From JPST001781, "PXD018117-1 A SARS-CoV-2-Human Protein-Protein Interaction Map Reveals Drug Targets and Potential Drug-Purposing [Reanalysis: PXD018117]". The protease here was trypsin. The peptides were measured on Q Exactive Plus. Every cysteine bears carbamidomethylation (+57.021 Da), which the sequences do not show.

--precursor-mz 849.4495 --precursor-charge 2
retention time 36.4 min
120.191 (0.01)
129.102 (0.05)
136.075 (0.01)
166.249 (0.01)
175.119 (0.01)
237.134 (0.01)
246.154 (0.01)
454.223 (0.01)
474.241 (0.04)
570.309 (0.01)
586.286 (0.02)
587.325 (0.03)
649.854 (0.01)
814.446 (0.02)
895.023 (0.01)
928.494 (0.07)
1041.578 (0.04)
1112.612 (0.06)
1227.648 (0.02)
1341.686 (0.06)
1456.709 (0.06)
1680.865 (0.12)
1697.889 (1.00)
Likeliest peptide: KLDNDALNNIINNAR
Estimated confidence: secure, 99%
Next best: none
Theoretical neutral mass: 1696.8856 Da
Mass error: -0.7 ppm
Intensity explained: 85%
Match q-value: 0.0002
Fragment annotation:
  175.119 y1
  246.154 y2
  454.223 b4-NH3
  474.241 y4
  586.286 b5
  587.325 y5
  814.446 y7
  928.494 y8
  1041.578 y9
  1112.612 y10
  1227.648 y11
  1341.686 y12
  1456.709 y13
  1697.889 p